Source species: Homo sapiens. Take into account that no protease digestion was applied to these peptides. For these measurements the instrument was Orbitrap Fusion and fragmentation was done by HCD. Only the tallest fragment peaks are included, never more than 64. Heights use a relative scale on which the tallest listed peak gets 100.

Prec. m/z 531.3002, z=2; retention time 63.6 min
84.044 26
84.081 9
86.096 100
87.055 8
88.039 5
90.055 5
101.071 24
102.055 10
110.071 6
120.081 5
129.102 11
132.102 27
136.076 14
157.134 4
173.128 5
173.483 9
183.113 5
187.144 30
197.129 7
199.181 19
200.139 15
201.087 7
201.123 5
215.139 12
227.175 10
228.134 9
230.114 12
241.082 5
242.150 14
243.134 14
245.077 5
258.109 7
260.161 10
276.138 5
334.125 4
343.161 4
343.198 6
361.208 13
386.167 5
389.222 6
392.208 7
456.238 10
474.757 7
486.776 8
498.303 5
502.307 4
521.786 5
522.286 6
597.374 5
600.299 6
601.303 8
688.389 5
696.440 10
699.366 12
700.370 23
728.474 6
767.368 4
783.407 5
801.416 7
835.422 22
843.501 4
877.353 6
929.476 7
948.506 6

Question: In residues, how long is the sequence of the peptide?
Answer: 9 residues.

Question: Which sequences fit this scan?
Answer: ILM[Oxidation]KLLDEA (confidence 99%)

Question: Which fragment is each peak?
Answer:
Imm-L/I 86.096
Imm-E-H2O 84.044
y7 835.422
a2 199.181
b2 227.175
Imm-E 102.055
Imm-K-NH3 84.081
b8(2+) 486.776
y2-H2O 201.087
y8(2+) 474.757
y8 948.506
b6 728.474
int(LM[Oxidation]K) 389.222
y1 90.055
b5-H2O 597.374
y6 688.389
Imm-D 88.039
b4 502.307
y3 334.125
b7 843.501
Further peaks fit a co-eluting peptide: TLQEQVTQL (2+, m/z 530.29): y1 132.102, b2 215.139, y2 260.161, b3 343.198, y3 361.208, b5 600.299, b6 699.366